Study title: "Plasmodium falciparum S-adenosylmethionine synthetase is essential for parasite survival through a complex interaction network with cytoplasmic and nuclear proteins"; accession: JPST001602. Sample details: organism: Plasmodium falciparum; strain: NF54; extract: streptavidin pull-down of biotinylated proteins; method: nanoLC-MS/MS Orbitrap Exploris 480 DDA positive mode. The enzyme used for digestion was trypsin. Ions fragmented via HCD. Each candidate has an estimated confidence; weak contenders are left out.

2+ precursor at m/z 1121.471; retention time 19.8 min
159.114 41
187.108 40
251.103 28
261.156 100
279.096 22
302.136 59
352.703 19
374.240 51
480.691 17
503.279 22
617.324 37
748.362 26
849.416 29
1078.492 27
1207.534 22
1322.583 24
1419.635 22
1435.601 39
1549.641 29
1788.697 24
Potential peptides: {"SVDYNNNNNENDTMNEINK": "very strong, 99%"}
Mods: none | Chemical formula: C88H136N28O39S | Calculated monoisotopic mass: 2240.9240 Da | Bonds covered: 12 of 18
Marked peaks:
261.16 y2+
374.24 y3+
503.28 y4+
617.32 y5+
748.36 y6+
849.42 y7+
1078.49 y9+
1207.53 y10+
1435.60 y12+
1549.64 y13+
187.11 b2+
302.14 b3+
159.11 a2+
251.10 internal DY-CO
279.10 internal DY